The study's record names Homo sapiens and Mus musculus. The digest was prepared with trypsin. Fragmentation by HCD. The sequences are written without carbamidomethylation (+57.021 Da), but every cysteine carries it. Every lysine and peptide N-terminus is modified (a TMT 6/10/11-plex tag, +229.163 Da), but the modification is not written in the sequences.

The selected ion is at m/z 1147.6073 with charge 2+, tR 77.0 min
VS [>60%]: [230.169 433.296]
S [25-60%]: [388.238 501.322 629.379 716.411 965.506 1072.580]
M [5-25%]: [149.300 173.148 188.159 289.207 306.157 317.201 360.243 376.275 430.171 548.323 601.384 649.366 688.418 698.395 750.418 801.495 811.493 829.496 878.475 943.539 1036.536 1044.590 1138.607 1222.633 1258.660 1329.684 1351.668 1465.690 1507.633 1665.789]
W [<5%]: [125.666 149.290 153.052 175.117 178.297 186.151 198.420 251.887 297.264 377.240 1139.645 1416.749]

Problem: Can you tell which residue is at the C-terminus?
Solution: Lysine (K).

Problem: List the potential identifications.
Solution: SALQSINEWASQTTDGK
Match confidence: 99%
Next best: nothing close

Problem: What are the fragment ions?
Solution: {"y1": 376.28, "y2": 433.30, "y3": 548.32, "y4": 649.37, "y5": 750.42, "y6": 878.48, "y7": 965.51, "y8": 1036.54, "y9": 1222.63, "y10": 1351.67, "b1": 317.20, "b2": 388.24, "b3": 501.32, "b4": 629.38, "b5": 716.41, "b6": 829.50, "b7": 943.54, "b8": 1072.58, "b9": 1258.66, "b10": 1329.68, "b5-H2O": 698.40, "a1": 289.21, "a2": 360.24, "a4": 601.38, "a5": 688.42, "a6": 801.50, "a8": 1044.59, "precursor-H2O 2+": 1138.61, "int NEW": 430.17, "cleaved tag": 230.17}

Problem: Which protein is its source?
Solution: Serpin H1 (Serpinh1, P19324, Mus musculus), residues 167 to 183.

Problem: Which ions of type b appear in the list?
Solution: b1, b2, b3, b4, b5, b6, b7, b8, b9 and b10.

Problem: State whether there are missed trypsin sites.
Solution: Zero missed sites.

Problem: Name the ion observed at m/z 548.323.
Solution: m/z 548.323 is assigned as y3, that is, the last 3 residues (DGK), charge 1+.